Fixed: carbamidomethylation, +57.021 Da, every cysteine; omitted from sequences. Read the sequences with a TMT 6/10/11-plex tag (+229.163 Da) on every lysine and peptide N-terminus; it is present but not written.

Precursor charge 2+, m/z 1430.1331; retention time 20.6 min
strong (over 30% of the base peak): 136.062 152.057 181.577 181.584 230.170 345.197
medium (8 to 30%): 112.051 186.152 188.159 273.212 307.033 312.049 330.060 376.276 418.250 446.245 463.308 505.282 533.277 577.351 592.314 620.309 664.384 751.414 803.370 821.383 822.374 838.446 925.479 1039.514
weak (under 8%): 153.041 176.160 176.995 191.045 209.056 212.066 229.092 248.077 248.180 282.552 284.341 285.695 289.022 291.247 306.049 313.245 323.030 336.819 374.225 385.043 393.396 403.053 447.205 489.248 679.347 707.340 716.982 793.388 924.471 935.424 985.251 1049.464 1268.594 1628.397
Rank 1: DTSSSNNNNSNNNNNNSSSSNSK
Estimated probability: 0.90
Modified residues: only the fixed ones; Formula: C101[13C]8H177N37[15N]2O51; Monoisotopic mass: 2858.2665 Da; Backbone bonds with an ion: 16 of 22; Protein: Eukaryotic translation initiation factor 5, putative (PF3D7_1206700, Q8I5X8); Location: 219-241; Organism: Plasmodium falciparum; Precursor neutral mass: 2858.252 Da; Order not fixed by the main ion series: N9-N15
Annotation: y1 (376.28) | y2 (463.31) | y3 (577.35) | y4 (664.38) | y5 (751.41) | y6 (838.45) | y7 (925.48) | y8 (1039.51) | b1 (345.20) | b2 (446.25) | b3 (533.28) | b4 (620.31) | b5 (707.34) | b6 (821.38) | b7 (935.42) | b8 (1049.46) | b6-H2O (803.37) | a2 (418.25) | a3 (505.28) | a4 (592.31) | a5 (679.35) | a6 (793.39) | whole tag (230.17)

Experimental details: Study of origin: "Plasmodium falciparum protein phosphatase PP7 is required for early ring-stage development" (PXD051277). Source species: Plasmodium falciparum 3D7. Sample conditions: strain: 3D7 DiCre PP7-HA:loxP; material: schizonts (saponin-lysed parasite pellet); medium: RPMI 1640 with Albumax II in human erythrocytes; extract: SMOAC phosphopeptide enrichment, basic reversed-phase fractionation; tmt channels: vehicle (DMSO) vs rapamycin-induced PP7 disruption, 5 each; fraction: fraction 4. Protein digestion was performed with trypsin. Note that the data were acquired on Orbitrap Eclipse with HCD fragmentation.